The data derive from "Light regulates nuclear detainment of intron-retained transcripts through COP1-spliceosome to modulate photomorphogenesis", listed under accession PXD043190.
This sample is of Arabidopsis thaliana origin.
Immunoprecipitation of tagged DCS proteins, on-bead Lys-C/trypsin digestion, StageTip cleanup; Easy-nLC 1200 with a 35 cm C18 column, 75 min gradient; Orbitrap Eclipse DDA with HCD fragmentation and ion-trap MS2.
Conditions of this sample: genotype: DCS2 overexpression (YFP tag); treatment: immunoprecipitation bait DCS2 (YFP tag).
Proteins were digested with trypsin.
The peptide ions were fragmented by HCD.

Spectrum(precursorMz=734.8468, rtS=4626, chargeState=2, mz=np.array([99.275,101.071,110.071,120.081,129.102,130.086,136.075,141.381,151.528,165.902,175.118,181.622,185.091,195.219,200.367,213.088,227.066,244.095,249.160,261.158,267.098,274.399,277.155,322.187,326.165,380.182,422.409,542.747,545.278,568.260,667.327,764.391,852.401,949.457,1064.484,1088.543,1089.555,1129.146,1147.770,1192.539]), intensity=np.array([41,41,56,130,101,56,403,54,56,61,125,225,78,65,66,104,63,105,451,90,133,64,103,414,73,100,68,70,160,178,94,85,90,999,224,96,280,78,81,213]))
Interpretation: YIQDPNAVMDFR (0.99)
Modified residues: none
Formula: C65H97N17O20S
Mass error: -1.8 ppm
Protein: Protein PLASTID TRANSCRIPTIONALLY ACTIVE 12, chloroplastic (PTAC12, F4IHY7)
Species: Arabidopsis thaliana
Precursor neutral mass: 1467.679 Da
Specificity: one end was not made by the enzyme
Residues whose order the peaks leave open: Y1-I2, N6-A7, M9-D10
Fragment matches: 175.118 = y1 +R | 322.187 = y2 +F | 568.260 = y4 +MD | 667.327 = y5 +V | 852.401 = y7 +NA | 949.457 = y8 +P | 1064.484 = y9 +D | 1192.539 = y10 +Q | 277.155 = b2 +YI | 249.160 = a2 | 185.091 = internal DP-CO | 213.088 = internal DP | 244.095 = internal QD | 101.071 = imm(Q) | 120.081 = imm(F) | 136.075 = imm(Y)